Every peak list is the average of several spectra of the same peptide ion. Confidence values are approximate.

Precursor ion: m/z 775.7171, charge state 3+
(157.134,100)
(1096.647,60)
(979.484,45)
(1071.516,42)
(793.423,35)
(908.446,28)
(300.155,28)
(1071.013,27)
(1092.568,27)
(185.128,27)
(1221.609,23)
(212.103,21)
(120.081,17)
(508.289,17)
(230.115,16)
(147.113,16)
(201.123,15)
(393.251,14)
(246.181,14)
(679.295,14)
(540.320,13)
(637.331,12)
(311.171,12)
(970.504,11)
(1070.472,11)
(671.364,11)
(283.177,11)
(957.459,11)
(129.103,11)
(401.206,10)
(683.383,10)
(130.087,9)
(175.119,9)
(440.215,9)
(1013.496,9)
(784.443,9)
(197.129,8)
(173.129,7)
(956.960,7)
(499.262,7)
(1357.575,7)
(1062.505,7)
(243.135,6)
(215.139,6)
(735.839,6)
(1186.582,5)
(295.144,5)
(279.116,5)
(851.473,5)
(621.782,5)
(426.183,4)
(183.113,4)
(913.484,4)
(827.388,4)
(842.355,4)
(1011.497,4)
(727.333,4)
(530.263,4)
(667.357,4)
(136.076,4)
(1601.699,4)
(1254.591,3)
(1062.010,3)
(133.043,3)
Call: AIDLNRPAC(cam)QDTGEIMFFVK (0.99)
Modified residues: carbamidomethylation on C9
Elemental formula: C102H161N27O31S2
Calculated monoisotopic mass: 2324.1293 Da
Bonds covered: 16 of 19
Source protein: L(+)-tartrate dehydratase subunit alpha (ttdA, P05847)
Residues: 63-82
Organism: Escherichia coli
Identified fragments: 120.081 (F immonium) | 129.103 (y1-H2O) | 130.087 (y1-NH3) | 133.043 (C(cam) immonium) | 147.113 (y1) | 157.134 (a2) | 185.128 (b2) | 197.129 (y3++) | 215.139 (int EI-CO) | 243.135 (int EI) | 246.181 (y2) | 279.116 (int MF) | 295.144 (int FF) | 300.155 (b3) | 393.251 (y3) | 401.206 (int TGEI) | 426.183 (int MFF) | 499.262 (int DLNR) | 540.320 (y4) | 671.364 (y5) | 683.383 (b6) | 784.443 (y6) | 851.473 (b8) | 913.484 (y7) | 956.960 (y16++) | 957.459 (y16++ isotope) | 970.504 (y8) | 1011.497 (b9) | 1013.496 (y17++) | 1062.010 (y18-H2O++) | 1062.505 (y18-NH3++) | 1071.013 (y18++) | 1071.516 (y18++ isotope) | 1186.582 (y10) | 1254.591 (b11)

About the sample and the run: Sample organism: Escherichia coli. Fragmented by HCD.